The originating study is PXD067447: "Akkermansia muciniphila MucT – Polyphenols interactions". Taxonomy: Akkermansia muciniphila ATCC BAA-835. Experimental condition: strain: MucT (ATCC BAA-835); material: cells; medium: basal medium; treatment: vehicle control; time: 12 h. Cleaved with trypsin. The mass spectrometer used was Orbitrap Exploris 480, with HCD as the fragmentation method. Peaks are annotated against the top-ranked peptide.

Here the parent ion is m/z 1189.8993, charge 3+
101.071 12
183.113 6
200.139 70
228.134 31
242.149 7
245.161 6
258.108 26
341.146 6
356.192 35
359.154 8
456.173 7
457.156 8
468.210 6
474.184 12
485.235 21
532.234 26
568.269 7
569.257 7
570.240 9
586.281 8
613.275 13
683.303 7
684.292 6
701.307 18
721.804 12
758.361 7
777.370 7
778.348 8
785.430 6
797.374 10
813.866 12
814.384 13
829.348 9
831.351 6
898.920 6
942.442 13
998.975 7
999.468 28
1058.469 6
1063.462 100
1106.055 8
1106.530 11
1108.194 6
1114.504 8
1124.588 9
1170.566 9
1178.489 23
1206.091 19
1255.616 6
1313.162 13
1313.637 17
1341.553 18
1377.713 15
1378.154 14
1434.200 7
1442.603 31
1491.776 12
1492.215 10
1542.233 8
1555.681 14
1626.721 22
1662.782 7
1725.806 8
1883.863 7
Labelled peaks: {"613.275": "y5", "829.348": "y7 +TD", "1063.462": "y9 +PH", "532.234": "y9^2+", "1178.489": "y10 +D", "1341.553": "y11 +Y", "1442.603": "y12 +T", "721.804": "y12^2+", "1555.681": "y13 +L", "778.348": "y13^2+", "1626.721": "y14 +A", "813.866": "y14^2+", "1725.806": "y15 +V", "898.920": "y16^2+ +A", "1883.863": "y17 +S", "942.442": "y17^2+", "998.975": "y18^2+ +L", "1106.055": "y20^2+ +TL", "1170.566": "y21^2+ +E", "1206.091": "y22^2+ +A", "1255.616": "y23^2+ +V", "1434.200": "y26^2+ +LED", "1542.233": "y28^2+ +TD", "228.134": "b2 +NI", "356.192": "b3 +Q", "485.235": "b4 +E", "586.281": "b5 +T", "701.307": "b6 +D", "814.384": "b7 +L", "1058.469": "b9 +ED", "999.468": "y9-64", "468.210": "b4-17", "568.269": "b5-18", "569.257": "b5-17", "683.303": "b6-18", "684.292": "b6-17", "797.374": "b7-17", "200.139": "a2", "242.149": "int. IQ", "258.108": "int. QE", "341.146": "int. QET-18", "359.154": "int. QET", "474.184": "int. QETD", "101.071": "Q immonium"}
Leading candidate: NIQETDLEDVAETLLSAVALTYDPHTDYM(+15.99)GAR
Match probability: 0.99
Modified residues: oxidation on M29; Chemical formula: C153H239N39O57S; Precursor error: +1.1 ppm; Explained intensity: 80%; Protein match: Carboxyl-terminal protease (Amuc_1631, B2UM07); Location: 221-252; Protein's organism: Akkermansia muciniphila; Measured neutral mass: 3566.676 Da